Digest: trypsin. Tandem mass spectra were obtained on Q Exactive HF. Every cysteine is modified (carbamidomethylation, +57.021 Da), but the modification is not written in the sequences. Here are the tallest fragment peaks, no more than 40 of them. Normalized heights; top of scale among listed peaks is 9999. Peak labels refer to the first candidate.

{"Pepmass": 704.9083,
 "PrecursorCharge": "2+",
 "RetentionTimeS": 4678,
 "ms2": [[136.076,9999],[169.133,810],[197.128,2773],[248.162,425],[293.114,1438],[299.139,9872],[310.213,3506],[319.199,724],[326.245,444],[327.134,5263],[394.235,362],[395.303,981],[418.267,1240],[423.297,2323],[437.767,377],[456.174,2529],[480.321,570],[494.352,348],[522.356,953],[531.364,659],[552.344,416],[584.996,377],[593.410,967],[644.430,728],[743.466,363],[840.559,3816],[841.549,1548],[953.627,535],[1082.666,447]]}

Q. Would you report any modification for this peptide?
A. No.

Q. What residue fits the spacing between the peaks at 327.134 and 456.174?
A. A difference of 129.040 is observed; it matches glutamate (E), residue mass 129.043.

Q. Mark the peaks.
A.
| m/z | ion |
|---|---|
| 136.08 | immonium Y |
| 169.13 | int(PV-CO) |
| 197.13 | int(PV) |
| 248.16 | y2 |
| 293.11 | int(YE) |
| 299.14 | a2 |
| 310.21 | int(IPV) |
| 319.20 | y3 |
| 326.25 | int(VII) |
| 327.13 | b2 |
| 418.27 | y4 |
| 423.30 | int(IPVI) |
| 456.17 | b3 |
| 644.43 | y6 |
| 840.56 | y8 |
| 953.63 | y9 |
| 1082.67 | y10 |

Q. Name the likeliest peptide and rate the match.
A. YYEIPVIIVATK - 0.99

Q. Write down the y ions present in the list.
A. y2, y3, y4, y6, y8, y9 and y10.